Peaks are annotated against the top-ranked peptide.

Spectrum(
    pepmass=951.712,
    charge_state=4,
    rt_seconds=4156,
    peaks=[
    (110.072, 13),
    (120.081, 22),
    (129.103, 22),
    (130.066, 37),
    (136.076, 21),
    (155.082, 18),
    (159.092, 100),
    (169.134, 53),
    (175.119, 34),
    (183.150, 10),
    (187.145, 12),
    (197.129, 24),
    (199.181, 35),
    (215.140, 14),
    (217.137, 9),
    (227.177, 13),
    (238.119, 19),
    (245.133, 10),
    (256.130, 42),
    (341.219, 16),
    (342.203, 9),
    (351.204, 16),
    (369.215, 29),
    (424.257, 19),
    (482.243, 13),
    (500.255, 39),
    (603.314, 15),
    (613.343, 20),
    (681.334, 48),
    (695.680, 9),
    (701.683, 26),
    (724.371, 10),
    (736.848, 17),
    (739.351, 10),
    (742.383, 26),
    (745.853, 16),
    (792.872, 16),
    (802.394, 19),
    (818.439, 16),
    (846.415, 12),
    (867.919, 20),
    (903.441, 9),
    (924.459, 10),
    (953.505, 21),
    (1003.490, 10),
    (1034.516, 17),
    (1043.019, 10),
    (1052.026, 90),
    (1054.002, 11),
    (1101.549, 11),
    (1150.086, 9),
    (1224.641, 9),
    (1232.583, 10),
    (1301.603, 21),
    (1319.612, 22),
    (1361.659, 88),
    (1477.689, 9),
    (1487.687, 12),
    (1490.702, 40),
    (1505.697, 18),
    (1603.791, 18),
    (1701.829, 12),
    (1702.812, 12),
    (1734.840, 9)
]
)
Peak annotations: 159.092 immonium W; 1052.026 y19^2+; 1361.659 y12; 169.134 internal-PV-28; 681.334 y12^2+; 256.130 internal-GPT; 1490.702 y13; 500.255 internal-PGTLM; 199.181 a2; 175.119 y1; 369.215 internal-PGTL; 701.683 y19^3+; 197.129 internal-PV; 1319.612 b12; 120.081 immonium F; 1301.603 b12-18; 136.076 immonium Y; 613.343 internal-PGTLMI; 867.919 y15^2+; 802.394 y14^2+; 238.119 internal-GPT-18; 1603.791 y14; 155.082 internal-GP; 1505.697 b13; 736.848 y13-18^2+; 1034.516 y9; 792.872 b14-18^2+; 818.439 y7; 745.853 y13^2+; 351.204 internal-PVPG; 603.314 y5; 215.140 internal-TL; 110.072 immonium H; 227.177 b2; 1487.687 b13-18; 187.145 internal-TL-28; 1701.829 b15; 846.415 b7; 1101.549 b10; 924.459 y16^2+; 1043.019 y19-18^2+; 1232.583 b11; 245.133 internal-LM; 1003.490 y18^2+; 342.203 b3; 1150.086 y21^2+; 903.441 b8; 217.137 internal-LM-28; 1734.840 y15
Possible identities:
1. LIDYGFHGPTMSWPVPGTLMIEPTESESKAELDR: 0.99
Mods: none; Chemical formula: C170H259N41O54S2; Theoretical neutral mass: 3802.8222 Da; Cleavages seen: 19 of 33; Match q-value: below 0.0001

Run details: Cleaved with trypsin. Note that fragmentation was by HCD.